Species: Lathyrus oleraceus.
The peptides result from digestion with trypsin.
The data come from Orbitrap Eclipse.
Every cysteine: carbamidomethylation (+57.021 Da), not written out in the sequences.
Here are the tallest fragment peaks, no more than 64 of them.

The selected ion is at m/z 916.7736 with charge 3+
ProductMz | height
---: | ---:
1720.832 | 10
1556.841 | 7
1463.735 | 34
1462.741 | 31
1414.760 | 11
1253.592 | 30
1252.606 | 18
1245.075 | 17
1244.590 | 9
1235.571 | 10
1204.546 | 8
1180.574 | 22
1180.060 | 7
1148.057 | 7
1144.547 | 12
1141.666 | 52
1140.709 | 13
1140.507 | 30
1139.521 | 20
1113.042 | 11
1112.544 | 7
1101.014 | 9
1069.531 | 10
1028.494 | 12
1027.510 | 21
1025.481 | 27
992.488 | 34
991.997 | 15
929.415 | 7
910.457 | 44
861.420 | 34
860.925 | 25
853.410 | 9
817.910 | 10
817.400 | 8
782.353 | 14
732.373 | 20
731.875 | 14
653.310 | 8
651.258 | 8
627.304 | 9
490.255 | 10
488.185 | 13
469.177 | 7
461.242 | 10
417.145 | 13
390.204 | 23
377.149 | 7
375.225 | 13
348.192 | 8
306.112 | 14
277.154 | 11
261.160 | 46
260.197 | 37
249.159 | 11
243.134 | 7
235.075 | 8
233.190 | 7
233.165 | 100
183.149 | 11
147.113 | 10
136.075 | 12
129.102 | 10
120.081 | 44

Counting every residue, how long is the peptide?
24 residues.

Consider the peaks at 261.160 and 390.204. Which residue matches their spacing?
Peak-to-peak difference 129.044; matches glutamate (E), residue mass 129.043.

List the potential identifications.
1. FLEASM[Oxidation]AYVSGNPILNDKEYDDLK: secure, 99%

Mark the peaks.
120.08 = immonium F, 129.10 = y(1)-H2O, 136.08 = immonium Y, 147.11 = y(1), 233.17 = a(2), 235.08 = int(SM[Oxidation]), 243.13 = int(LE), 260.20 = y(2), 261.16 = b(2), 306.11 = int(ASM[Oxidation]), 375.23 = y(3), 377.15 = int(ASM[Oxidation]A), 390.20 = b(3), 461.24 = b(4), 469.18 = int(SM[Oxidation]AY), 490.26 = y(4), 653.31 = y(5), 731.88 = y(12)++, 732.37 = y(12)++ isotope, 782.35 = y(6), 817.40 = y(14)++, 860.93 = y(15)++, 861.42 = y(15)++ isotope, 910.46 = y(7), 929.42 = b(8), 992.00 = y(17)++, 1025.48 = y(8), 1027.51 = y(18)++, 1028.49 = b(9), 1101.01 = y(19)++, 1112.54 = y(20)-CH4SO++, 1113.04 = y(20)-CH4SO++ isotope, 1139.52 = y(9), 1144.55 = y(20)++, 1148.06 = y(21)-CH4SO++, 1180.06 = y(21)++, 1235.57 = y(10)-NH3, 1244.59 = y(22)++, 1245.08 = b(22)++, 1252.61 = y(10), 1462.74 = y(12), 1463.74 = y(12) isotope, 1720.83 = y(15)

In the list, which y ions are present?
y1, y2, y3, y4, y5, y6, y7, y8, y9, y10, y12, y14, y15, y17, y18, y19, y20, y21 and y22.

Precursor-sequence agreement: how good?
Theoretical m/z 916.7739; mass error -0.4 ppm.

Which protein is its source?
PGR5-like protein 1A (KIW84_042086, A0A9D4XBN5, Pisum sativum), residues 176 to 199.